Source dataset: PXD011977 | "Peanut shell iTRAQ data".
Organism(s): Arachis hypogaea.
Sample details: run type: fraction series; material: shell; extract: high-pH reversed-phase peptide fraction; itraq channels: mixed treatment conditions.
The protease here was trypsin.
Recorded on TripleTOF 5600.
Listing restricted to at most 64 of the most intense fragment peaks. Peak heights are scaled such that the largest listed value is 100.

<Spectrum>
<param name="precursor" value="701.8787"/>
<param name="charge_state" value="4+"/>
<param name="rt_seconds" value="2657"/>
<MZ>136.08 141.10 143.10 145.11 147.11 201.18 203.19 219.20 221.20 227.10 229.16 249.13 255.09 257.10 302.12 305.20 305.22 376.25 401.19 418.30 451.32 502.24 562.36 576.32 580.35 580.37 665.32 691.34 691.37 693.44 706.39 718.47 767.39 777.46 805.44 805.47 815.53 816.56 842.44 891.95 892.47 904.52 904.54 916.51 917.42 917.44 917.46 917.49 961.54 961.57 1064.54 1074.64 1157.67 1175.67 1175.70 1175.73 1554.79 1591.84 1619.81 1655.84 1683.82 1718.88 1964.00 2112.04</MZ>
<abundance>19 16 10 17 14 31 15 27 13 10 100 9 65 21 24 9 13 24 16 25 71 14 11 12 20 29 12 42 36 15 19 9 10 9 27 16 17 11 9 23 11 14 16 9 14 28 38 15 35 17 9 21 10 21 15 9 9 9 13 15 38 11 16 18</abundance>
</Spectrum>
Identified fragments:
136.08 → Y immonium
451.32 → y1
562.36 → y2-H2O
580.37 → y2
693.44 → y3
767.39 → b4
805.47 → y4-NH3
891.95 → b12^2+
1554.79 → b10
1683.82 → b11
2112.04 → b15
Top hit: (itraq8)-M(ox)SDLIYRPEEEVLSELEK(itraq8)
How sure: very likely, 90%
Chemical formula: C109[13C]14H202N28[15N]2O41S; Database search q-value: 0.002; Measured neutral mass: 2803.486 Da